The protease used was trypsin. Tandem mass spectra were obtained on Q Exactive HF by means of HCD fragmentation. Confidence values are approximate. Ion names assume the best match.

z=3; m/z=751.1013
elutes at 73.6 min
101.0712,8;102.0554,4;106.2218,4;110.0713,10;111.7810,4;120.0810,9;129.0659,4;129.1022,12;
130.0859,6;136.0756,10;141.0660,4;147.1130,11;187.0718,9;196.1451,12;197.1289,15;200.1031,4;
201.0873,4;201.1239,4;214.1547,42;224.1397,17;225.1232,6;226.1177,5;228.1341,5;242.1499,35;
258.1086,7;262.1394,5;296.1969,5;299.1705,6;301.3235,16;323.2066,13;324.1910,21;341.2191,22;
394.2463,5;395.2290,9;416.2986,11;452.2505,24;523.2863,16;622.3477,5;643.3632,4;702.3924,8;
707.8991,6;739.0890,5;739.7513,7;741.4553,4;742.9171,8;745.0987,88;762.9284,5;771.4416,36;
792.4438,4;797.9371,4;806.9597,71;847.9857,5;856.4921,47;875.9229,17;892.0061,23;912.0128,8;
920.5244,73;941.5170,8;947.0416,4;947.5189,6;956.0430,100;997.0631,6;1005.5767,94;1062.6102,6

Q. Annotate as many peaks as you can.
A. 101.0712: a1 | 129.0659: int(AG) | 129.1022: y1-H2O | 130.0859: y1-NH3 | 147.1130: y1 | 200.1031: int(AGA) | 214.1547: a2 | 224.1397: b2-H2O | 225.1232: b2-NH3 | 228.1341: int(VAG) | 242.1499: b2 | 299.1705: int(VAGA) | 323.2066: b3-H2O | 324.1910: b3-NH3 | 341.2191: b3 | 394.2463: b4-H2O | 395.2290: b4-NH3 | 416.2986: y3 | 452.2505: b5-NH3 | 523.2863: b6-NH3 | 741.4553: y6 | 745.0987: parent-H2O^3 | 762.9284: y15-NH3^2 | 771.4416: y15^2 | 806.9597: y16^2 | 847.9857: y17-NH3^2 | 856.4921: y17^2 | 892.0061: y18^2 | 912.0128: y19-NH3^2 | 920.5244: y19^2 | 947.0416: y20-H2O^2 | 956.0430: y20^2 | 997.0631: y21-NH3^2 | 1005.5767: y21^2

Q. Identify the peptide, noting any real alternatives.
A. QLVAGAVAGAVSRTGTAPLDRLK
Posterior probability: 99%
Other contenders: nothing close